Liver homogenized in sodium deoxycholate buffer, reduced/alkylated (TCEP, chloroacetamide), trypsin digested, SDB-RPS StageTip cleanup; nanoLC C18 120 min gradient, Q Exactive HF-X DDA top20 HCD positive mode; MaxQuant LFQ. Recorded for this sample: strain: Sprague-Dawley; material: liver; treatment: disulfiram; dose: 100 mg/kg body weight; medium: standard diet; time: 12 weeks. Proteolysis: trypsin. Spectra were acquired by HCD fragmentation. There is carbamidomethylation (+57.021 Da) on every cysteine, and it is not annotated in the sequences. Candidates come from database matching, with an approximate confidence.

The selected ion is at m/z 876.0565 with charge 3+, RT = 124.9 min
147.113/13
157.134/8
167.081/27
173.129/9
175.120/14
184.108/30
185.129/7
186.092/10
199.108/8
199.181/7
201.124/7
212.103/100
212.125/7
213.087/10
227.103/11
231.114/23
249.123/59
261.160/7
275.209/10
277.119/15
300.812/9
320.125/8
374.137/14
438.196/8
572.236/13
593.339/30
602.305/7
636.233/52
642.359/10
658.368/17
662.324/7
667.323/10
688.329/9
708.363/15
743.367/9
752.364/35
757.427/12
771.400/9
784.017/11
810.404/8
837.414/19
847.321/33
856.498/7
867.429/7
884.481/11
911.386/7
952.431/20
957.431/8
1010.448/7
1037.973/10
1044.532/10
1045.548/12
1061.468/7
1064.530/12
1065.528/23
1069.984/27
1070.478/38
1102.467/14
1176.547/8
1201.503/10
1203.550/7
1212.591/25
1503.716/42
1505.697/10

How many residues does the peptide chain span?
Residue count: 22.

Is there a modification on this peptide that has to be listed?
Yes. Mods: oxidation on M7 and deamidation on N17.

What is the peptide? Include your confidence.
EFPNPEM[+15.9949]FDPGHFLDEN[+0.9840]GNFKK [0.90]; alternatively EFPNP[+15.9949]EMFDPGHFLDEN[+0.9840]GNFKK [0.05]
The peaks do not settle the modification site.

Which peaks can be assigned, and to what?
147.113  y1+
249.123  a2+
275.209  y2+
277.119  b2+
374.137  int. PEM[+15.9949]
438.196  int. PNPE
593.339  y5+
636.233  int. PEM[+15.9949]FD
667.323  int. PGHFLD
708.363  y6+
743.367  y13-H2O++
752.364  y13++
784.017  y20+++
837.414  y7+
952.431  y8+
1037.973  y18-CH4SO++
1061.468  y18-NH3++
1065.528  y9+
1069.984  y18++
1070.478  y18++ isotope
1212.591  y10+
1503.716  y13+